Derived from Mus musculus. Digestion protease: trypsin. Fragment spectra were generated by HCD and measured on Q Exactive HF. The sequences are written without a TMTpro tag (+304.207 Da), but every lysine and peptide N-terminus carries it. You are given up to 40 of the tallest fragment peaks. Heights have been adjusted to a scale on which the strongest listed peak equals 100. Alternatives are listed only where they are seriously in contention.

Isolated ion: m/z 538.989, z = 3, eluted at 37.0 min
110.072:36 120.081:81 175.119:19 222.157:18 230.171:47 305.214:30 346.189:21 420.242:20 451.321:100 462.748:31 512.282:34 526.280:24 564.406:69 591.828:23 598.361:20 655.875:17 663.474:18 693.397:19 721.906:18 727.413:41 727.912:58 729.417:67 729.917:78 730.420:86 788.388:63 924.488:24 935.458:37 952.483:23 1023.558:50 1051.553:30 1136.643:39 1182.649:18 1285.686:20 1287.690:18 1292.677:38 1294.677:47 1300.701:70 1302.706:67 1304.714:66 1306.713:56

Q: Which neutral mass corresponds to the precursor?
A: The calculation (m/z − 1.00728) × 3 returns 1613.945 Da.

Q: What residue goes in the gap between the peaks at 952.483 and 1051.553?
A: Difference 99.070, in line with valine (V) (residue mass 99.068).

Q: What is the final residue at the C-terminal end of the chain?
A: Lysine (K).

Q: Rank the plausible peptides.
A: DRDGGFVLK (secure)

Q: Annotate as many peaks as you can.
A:
* 120.081 = imm F
* 305.214 = tag ion
* 346.189 = b3^2
* 420.242 = b1
* 451.321 = y1
* 526.280 = b7^2
* 564.406 = y2
* 598.361 = y8^2
* 663.474 = y3
* 788.388 = b5-17
* 924.488 = a6
* 935.458 = b6-17
* 952.483 = b6
* 1023.558 = a7
* 1051.553 = b7

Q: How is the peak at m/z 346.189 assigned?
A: That's b3^2 at m/z 346.189, in other words the first 3 residues (DRD), charge 2+.

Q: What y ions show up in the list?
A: y1, y2, y3 and y8.